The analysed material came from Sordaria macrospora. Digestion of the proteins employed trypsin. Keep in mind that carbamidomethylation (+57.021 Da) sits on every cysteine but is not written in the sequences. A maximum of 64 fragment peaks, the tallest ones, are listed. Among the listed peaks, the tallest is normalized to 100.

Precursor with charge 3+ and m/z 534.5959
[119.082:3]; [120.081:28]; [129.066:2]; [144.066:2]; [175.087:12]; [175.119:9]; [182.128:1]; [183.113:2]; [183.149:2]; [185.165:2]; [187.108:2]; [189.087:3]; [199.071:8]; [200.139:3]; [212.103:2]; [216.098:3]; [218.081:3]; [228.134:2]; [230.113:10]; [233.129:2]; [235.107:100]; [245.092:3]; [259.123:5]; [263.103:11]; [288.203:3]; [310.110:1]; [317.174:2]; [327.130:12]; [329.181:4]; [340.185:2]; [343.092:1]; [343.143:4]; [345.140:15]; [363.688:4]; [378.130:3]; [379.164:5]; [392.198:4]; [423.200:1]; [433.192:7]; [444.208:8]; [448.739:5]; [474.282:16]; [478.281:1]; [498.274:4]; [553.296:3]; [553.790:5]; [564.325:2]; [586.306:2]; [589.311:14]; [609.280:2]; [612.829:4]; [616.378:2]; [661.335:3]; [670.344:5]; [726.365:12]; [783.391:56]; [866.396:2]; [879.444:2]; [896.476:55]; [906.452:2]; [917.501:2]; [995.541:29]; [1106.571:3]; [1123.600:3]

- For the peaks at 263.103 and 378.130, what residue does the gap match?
  Observed difference: 115.027. Matching residue: aspartate (D). Residue mass: 115.027.

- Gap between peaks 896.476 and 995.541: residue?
  The separation is 99.065, consistent with valine (V) at residue mass 99.068.

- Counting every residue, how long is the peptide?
  The peptide is 13 residues long.

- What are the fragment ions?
  - y1 +R, 175.119
- y2 +L, 288.203
- y3 +W, 474.282
- y4 +D, 589.311
- y5 +H, 726.365
- y5++, 363.688
- y6 +G, 783.391
- y6++, 392.198
- y7 +L, 896.476
- y7++, 448.739
- y8 +V, 995.541
- y8++, 498.274
- y9 +Q, 1123.600
- y10++ +T, 612.829
- y11++ +D, 670.344
- b2 +DF, 263.103
- b3 +D, 378.130
- y7-NH3, 879.444
- y9-NH3, 1106.571
- y9-H2O++, 553.296
- y9-NH3++, 553.790
- y11-H2O++, 661.335
- b2-H2O, 245.092
- a2, 235.107
- internal QV-CO, 200.139
- internal TQ-H2O, 212.103
- internal QV, 228.134
- internal TQ, 230.113
- internal DTQ-H2O, 327.130
- internal TQV, 329.181
- internal DTQ, 345.140
- internal LGHD, 423.200
- internal DTQV, 444.208
- immonium F, 120.081

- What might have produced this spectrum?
  DFDTQVLGHDWLR, 0.99